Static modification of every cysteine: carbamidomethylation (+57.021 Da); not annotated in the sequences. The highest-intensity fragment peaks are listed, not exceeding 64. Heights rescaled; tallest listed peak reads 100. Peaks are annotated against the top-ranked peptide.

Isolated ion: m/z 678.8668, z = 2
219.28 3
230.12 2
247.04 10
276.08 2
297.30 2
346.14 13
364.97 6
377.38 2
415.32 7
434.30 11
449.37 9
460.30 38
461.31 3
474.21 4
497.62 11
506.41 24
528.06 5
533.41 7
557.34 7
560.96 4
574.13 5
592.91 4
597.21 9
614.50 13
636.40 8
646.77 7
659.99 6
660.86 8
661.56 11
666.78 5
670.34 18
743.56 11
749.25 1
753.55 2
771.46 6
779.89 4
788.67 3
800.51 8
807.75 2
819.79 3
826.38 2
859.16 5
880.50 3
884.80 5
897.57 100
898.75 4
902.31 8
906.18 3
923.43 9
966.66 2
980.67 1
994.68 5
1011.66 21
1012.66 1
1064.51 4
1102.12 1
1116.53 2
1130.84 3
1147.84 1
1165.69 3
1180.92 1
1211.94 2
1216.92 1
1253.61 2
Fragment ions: [(276.08, "y2"), (377.38, "y3"), (434.30, "y4"), (533.41, "y5"), (743.56, "y7"), (800.51, "y8"), (897.57, "y9"), (449.37, "y9^2"), (1011.66, "y10"), (506.41, "y10^2"), (247.04, "b2"), (346.14, "b3"), (460.30, "b4"), (557.34, "b5"), (614.50, "b6"), (923.43, "b9"), (980.67, "b10"), (880.50, "y9-NH3"), (994.68, "y10-NH3"), (497.62, "y10-H2O^2"), (230.12, "b2-NH3"), (597.21, "b6-NH3"), (1064.51, "b11-NH3"), (1165.69, "b12-NH3"), (219.28, "a2"), (461.31, "b4 iso1"), (898.75, "y9 iso1"), (1012.66, "y10 iso1")]
Rank 1: (+26)-YGVNPGPIVGTTR
ID confidence: probable
Next best: none in contention
Modified residues: an acetaldehyde adduct on the N-terminus; Theoretical neutral mass: 1355.7197 Da; Matched intensity: 68%; Cleavages seen: 9 of 12; Taxon: Homo sapiens; Precursor neutral mass: 1355.719 Da; Order not shown by the fragments: Y1-G2, P7-I8, T12-R13

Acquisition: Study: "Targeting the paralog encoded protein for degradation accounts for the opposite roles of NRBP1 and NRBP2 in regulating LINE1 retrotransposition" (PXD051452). organism=Homo sapiens. Conditions of this sample: strain: MCF-7; material: cells; extract: immunoprecipitate, in-gel trypsin digest. Cleaved with trypsin. Expect fragment mass errors of up to 0.5 m/z.